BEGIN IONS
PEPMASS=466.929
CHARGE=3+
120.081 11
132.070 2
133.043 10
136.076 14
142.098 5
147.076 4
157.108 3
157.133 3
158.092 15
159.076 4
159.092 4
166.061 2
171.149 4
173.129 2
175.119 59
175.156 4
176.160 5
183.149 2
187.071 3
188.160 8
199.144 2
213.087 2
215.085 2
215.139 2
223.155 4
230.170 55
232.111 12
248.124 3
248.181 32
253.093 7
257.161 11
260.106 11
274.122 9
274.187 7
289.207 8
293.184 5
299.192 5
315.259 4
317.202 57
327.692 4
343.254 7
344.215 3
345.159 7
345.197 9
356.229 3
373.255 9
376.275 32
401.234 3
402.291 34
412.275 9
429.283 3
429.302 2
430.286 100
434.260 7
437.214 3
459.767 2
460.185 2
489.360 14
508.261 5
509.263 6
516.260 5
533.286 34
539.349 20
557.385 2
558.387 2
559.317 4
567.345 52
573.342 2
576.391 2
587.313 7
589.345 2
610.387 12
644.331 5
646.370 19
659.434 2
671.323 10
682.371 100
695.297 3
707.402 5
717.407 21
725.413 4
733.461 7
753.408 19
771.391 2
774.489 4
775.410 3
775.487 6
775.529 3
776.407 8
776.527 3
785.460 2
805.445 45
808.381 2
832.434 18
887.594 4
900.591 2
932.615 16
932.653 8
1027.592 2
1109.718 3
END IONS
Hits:
1) [TMT6plex]-SIHDAIC[Carbamidomethyl]VVR - 0.50
2) [TMT6plex]-SLHDALC[Carbamidomethyl]VVR - 0.50
I/L variants: identical fragment masses.
Measured neutral mass: 1397.765 Da
Annotation (top candidate): 430.286 (b2+) | 682.371 (b4+) | 175.119 (y1+) | 317.202 (b1+) | 230.170 (whole tag) | 567.345 (b3+) | 533.286 (y4+) | 402.291 (a2+) | 717.407 (y6+) | 539.349 (a3+) | 646.370 (y5+) | 753.408 (b5+) | 832.434 (y7+) | 158.092 (y1-NH3+) | 232.111 (int(C[Carbamidomethyl]V-CO)) | 257.161 (y2-NH3+) | 260.106 (int(C[Carbamidomethyl]V)) | 133.043 (immonium C(cam)) | 373.255 (y3+) | 412.275 (b2-H2O+) | 274.122 (int(IC[Carbamidomethyl])) | 289.207 (a1+) | 274.187 (y2+) | 345.159 (int(AIC[Carbamidomethyl])) | 253.093 (int(HD)) | 516.260 (y4-NH3+) | 725.413 (a5+) | 171.149 (int(VV-CO)) | 159.076 (int(DA-CO)) | 187.071 (int(DA)) | 437.214 (int(IHDA)) | 356.229 (y3-NH3+) | 157.108 (y1-H2O+) | 199.144 (int(VV)) | 460.185 (int(DAIC[Carbamidomethyl]))

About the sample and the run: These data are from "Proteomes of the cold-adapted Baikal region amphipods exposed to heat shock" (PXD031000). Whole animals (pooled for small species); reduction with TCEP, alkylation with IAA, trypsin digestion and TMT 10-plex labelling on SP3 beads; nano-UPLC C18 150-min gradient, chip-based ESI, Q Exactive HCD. Experimental condition: organism: Eulimnogammarus verrucosus; material: whole body; mixed conditions: heat shock (24.6 °C, 24 h), control 6 °C before and after exposition, pooled reference. Proteins were proteolysed with trypsin. Measured on Q Exactive. Multiply charged fragments may be listed at their singly charged m/z, since the data were charge-deconvoluted.